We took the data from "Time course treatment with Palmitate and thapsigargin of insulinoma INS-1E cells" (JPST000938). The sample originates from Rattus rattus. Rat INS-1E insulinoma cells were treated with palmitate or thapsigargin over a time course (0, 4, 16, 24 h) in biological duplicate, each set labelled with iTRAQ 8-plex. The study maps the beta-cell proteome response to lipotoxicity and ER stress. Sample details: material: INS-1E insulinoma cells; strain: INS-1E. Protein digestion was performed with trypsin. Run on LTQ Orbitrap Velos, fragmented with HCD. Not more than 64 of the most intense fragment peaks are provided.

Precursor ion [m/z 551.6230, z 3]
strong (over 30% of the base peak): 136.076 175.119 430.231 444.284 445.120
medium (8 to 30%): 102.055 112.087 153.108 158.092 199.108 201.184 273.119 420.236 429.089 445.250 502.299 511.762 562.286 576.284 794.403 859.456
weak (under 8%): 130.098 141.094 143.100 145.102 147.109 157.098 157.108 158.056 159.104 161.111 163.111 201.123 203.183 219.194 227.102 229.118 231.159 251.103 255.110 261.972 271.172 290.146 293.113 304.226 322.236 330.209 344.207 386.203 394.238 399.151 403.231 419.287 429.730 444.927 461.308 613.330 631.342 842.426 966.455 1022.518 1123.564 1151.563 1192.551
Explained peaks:
* 175.119 = y1 +R
* 290.146 = y2 +D
* 403.231 = y3 +L
* 502.299 = y4 +V
* 631.342 = y5 +E
* 794.403 = y6 +Y
* 966.455 = y8 +GD
* 1192.551 = y10 +PE
* 461.308 = b1 +[iTRAQ8plex]-R
* 231.159 = b1++
* 344.207 = b3++ +PE
* 859.456 = b5 +GD
* 430.231 = b5++
* 1022.518 = b6 +Y
* 511.762 = b6++
* 1151.563 = b7 +E
* 576.284 = b7++
* 157.108 = y1-H2O
* 158.092 = y1-NH3
* 273.119 = y2-NH3
* 386.203 = y3-NH3
* 613.330 = y5-H2O
* 271.172 = b2-NH3++
* 842.426 = b5-NH3
* 1123.564 = a7
* 199.108 = internal-PE-CO
* 201.123 = internal-EV-CO
* 227.102 = internal-PE
* 229.118 = internal-EV
* 293.113 = internal-YE
* 399.151 = internal-PEGD
* 102.055 = imm E
* 112.087 = imm R-NH3
* 136.076 = imm Y
Peptide: [iTRAQ8plex]-RPEGDYEVLDR [99%]
Modified residues: an iTRAQ 8-plex tag on the N-terminus
Molecular formula: C64[13C]7H113N20[15N]O24
Monoisotopic mass: 1651.8473 Da
Bonds covered: 8 of 10
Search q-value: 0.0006
Source protein: Golgin B1 (Golgb1, G3V6A8)